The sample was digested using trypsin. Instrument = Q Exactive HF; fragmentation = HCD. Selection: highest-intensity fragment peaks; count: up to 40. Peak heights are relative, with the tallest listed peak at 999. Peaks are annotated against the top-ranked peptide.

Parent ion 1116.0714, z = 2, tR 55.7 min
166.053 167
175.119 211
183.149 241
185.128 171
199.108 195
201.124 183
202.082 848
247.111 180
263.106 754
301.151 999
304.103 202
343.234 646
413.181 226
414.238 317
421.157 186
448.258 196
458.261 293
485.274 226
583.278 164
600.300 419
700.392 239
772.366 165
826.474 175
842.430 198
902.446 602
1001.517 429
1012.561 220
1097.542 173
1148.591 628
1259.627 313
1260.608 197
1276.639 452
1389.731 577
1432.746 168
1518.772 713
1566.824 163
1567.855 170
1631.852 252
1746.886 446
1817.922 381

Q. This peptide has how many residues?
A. Peptide length = 20 residues.

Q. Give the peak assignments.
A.
343.234,y(3)
458.261,y(4)
700.392,y(6)
902.446,y(8)
1001.517,y(9)
1148.591,y(10)
1276.639,y(11)
1389.731,y(12)
1518.772,y(13)
1631.852,y(14)
1746.886,y(15)
1817.922,y(16)
202.082,b(2)
301.151,b(3)
414.238,b(4)
485.274,b(5)
600.300,b(6)
842.430,b(8)
1259.627,y(11)-NH3
583.278,b(6)-NH3
185.128,internal-LA

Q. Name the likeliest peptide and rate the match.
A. SNVLADIELQFVSDELDPVK
Est. probability: 99%
Competing matches: n/a

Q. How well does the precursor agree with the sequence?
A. The theoretical m/z is 1116.0757, which gives an error of -3.9 ppm.

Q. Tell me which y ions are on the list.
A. y3, y4, y6, y8, y9, y10, y11, y12, y13, y14, y15 and y16.

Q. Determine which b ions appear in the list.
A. b2, b3, b4, b5, b6 and b8.